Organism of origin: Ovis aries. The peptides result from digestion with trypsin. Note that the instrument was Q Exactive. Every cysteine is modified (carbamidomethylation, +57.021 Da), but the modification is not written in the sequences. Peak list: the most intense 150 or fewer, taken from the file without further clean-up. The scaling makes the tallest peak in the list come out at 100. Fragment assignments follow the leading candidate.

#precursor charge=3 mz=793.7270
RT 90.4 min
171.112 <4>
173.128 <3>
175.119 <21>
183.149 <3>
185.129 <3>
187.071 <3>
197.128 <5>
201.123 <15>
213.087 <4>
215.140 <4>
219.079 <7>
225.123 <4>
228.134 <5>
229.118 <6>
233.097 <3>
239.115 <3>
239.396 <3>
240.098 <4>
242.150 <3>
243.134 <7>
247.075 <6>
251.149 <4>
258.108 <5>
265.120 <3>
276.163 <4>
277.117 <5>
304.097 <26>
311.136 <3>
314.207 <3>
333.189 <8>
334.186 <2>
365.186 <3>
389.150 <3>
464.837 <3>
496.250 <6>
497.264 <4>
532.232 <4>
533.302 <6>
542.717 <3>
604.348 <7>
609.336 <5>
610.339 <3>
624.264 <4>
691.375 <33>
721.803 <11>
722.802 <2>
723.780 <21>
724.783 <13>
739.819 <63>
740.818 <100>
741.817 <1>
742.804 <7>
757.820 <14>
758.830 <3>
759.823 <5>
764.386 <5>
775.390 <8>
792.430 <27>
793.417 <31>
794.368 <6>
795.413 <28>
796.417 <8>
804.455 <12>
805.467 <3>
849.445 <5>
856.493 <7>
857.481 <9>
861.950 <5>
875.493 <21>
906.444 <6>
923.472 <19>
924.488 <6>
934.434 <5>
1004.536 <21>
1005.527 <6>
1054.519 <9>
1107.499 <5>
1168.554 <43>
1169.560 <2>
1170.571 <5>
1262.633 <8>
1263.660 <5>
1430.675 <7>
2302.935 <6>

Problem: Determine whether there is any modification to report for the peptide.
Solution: Modifications to report: none.

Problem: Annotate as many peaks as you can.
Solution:
175.12,y1
276.16,y2
333.19,y3
533.30,y5
604.35,y6
691.38,y7
804.46,y8
875.49,y9
1004.54,y10
934.43,b8
532.23,b9(2+)
857.48,y9-18

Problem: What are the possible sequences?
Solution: KVEEDTMTEQALEALSASLGTR
Estimated probability: 98%
Probably mixed in: DMGLNMQWLYSAR (2+, m/z 792.87): b2 247.08, b3 304.10, y4 496.25, y5 609.34, y6 795.41, y7 923.47, y8 1054.52, y9 1168.55